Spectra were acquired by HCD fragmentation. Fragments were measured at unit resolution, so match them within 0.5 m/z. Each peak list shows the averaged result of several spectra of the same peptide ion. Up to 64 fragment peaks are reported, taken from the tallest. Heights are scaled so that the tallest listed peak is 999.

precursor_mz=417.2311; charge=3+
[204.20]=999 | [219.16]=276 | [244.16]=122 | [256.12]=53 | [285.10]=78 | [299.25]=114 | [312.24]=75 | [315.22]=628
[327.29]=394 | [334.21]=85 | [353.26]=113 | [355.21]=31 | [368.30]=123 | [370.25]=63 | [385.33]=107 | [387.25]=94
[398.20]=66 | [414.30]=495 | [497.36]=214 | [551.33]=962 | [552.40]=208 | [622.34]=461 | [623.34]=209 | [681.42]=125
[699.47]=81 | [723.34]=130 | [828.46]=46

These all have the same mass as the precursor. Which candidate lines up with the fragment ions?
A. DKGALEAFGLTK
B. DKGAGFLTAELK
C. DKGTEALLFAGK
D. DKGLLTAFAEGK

Candidate D: DKGLLTAFAEGK.

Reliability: 99%
Fragment matches:
ion	m/z
y2	204.20
b2	244.16
y7-H2O 2+	353.26
y4-NH3	387.25
b4	414.30
y5	551.33
y6	622.34
y6 isotope	623.34
b7-H2O	681.42
b7	699.47
y7	723.34
b8-H2O	828.46